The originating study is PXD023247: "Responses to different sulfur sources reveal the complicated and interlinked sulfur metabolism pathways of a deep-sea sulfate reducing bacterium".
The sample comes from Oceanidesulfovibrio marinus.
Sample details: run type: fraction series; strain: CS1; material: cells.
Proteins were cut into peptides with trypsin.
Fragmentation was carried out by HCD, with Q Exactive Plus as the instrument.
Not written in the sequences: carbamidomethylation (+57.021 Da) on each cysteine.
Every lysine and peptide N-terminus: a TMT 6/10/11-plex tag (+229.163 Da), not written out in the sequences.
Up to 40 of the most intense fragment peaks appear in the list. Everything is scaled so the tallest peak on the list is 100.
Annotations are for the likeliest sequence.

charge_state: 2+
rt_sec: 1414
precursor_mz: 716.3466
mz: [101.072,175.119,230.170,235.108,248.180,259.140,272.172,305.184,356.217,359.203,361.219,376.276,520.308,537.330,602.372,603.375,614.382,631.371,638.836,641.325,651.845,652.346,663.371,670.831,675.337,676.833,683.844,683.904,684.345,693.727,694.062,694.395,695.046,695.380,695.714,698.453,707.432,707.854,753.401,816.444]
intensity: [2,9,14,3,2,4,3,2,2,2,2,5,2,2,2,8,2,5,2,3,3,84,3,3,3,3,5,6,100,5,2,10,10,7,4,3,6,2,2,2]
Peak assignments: 175.119: y(1) +R, 259.140: y(2)-NH3, 359.203: y(3)-CH4SO, 816.444: b(6)-CH4SO, 684.345: precursor-CH4SO²⁺, 230.170: cleaved tag
Likeliest peptide: GM[+15.9949]GFLEEM[+15.9949]TR [tentative, 60%]
Neutral mass: 1430.679 Da